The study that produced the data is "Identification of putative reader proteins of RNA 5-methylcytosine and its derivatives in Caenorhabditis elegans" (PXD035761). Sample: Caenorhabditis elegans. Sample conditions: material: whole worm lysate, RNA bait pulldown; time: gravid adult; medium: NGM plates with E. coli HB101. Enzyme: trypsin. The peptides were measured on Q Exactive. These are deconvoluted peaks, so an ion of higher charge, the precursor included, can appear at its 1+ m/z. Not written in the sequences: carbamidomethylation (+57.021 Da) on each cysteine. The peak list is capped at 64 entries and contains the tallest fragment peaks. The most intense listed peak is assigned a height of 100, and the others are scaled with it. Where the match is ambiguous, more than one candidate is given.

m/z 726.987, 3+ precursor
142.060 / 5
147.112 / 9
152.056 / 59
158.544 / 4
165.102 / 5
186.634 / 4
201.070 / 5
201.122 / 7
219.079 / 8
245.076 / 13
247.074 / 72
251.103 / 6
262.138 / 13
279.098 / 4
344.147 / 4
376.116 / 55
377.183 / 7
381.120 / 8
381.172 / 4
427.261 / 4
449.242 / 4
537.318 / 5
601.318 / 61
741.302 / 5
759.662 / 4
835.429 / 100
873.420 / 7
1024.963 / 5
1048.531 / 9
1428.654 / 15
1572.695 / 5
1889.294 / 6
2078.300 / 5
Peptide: MDEVEFCGYNVPHPLEDK
Reliability: fairly confident
Modified residues: only the fixed ones | Chemical formula: C95H139N23O32S2 | Monoisotopic mass: 2177.9398 Da | Intensity explained: 71% | Cleavages seen: 8 of 17 | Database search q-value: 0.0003 | Protein match: Probable DNA-directed RNA polymerases I and III subunit RPAC2 (rpac-19, P34476) | Protein positions: 83-100 | Taxon: Caenorhabditis elegans | Measured neutral mass: 2177.939 Da
Ions assigned: 147.11: y_1+, 219.08: a_2+, 245.08: DE internal, 247.07: b_2+, 262.14: y_2+, 344.15: DEV internal, 376.12: b_3+, 377.18: YNV internal, 381.12: CGY internal, 601.32: y_5+, 835.43: y_7+, 1048.53: y_9+, 1428.65: y_12+